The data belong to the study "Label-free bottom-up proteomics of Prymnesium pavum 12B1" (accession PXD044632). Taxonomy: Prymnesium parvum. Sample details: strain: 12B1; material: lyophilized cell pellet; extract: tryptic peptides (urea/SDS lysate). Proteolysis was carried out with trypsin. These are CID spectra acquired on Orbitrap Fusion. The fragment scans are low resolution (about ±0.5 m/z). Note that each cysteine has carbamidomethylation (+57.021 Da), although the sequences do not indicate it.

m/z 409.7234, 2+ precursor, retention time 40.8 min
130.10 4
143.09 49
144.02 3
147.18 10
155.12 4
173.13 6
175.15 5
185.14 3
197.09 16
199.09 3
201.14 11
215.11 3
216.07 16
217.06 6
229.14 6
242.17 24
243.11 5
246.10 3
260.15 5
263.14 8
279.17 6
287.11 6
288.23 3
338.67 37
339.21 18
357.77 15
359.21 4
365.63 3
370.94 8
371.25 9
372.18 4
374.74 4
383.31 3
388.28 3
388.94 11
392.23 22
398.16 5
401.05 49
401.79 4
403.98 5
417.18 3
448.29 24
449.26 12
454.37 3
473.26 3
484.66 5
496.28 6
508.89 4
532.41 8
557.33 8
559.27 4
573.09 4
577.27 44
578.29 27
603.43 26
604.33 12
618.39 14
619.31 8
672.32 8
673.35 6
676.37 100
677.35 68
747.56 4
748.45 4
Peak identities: y1+ = 147.18 | y2+ = 260.15 | y4+ = 448.29 | y5+ = 577.27 | y6+ = 676.37 | y6++ = 338.67 | b2+ = 143.09 | b3+ = 242.17 | b4+ = 371.25 | b7+ = 672.32 | y1-NH3+ = 130.10 | precursor-H2O++ = 401.05
Ranking:
#1 AAVEGMLK, very strong, 99%
PTMs: none
Calculated mass: 817.4368 Da
Precursor mass error: -5.5 ppm
Backbone bonds with an ion: 5 of 7
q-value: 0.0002
Protein match: 26S proteasome regulatory subunit RPN2 C-terminal domain-containing protein (AB1Y20_019480, A0AB34JV60)
Protein positions: 891-898
Measured neutral mass: 817.432 Da